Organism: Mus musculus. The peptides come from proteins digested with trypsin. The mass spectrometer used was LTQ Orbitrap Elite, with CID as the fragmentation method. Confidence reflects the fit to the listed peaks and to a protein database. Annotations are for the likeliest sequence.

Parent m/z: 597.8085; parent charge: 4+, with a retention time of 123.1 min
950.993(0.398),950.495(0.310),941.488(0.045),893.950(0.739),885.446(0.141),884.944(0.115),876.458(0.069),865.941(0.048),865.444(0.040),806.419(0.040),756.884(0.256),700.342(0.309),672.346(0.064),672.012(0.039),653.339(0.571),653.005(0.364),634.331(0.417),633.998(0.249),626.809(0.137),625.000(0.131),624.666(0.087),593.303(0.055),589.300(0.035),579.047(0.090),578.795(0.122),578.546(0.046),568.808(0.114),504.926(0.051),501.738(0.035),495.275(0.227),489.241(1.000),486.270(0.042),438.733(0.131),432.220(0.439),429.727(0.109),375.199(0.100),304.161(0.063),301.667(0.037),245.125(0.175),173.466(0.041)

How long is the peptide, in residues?
The peptide is 22 residues long.

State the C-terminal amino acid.
Residue: arginine (R).

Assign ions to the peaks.
304.161  y2 +ER
375.199  y3 +A
432.220  y4 +G
489.241  y5 +G
245.125  y5++
301.667  y6++ +I
501.738  y10++
626.809  y12++ +LH
700.342  y13++ +F
756.884  y14++ +L
504.926  y14+++
806.419  y15++ +V
593.303  b5
876.458  b8 +PSV
438.733  b8++
495.275  b9++ +L
568.808  b10++ +F
865.444  b15++
893.950  b16++ +G
950.495  b17++ +I
633.998  b17+++
653.005  b18+++ +G
672.012  b19+++ +G
672.346  b6-H2O
429.727  b8-H2O++
486.270  b9-H2O++
884.944  b16-H2O++
885.446  b16-NH3++
941.488  b17-H2O++
634.331  b17+++ isotope
653.339  b18+++ isotope
865.941  b15++ isotope
950.993  b17++ isotope

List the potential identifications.
SRVYSPSVLFLHPDMGIGGAER
Match confidence: secure, 99%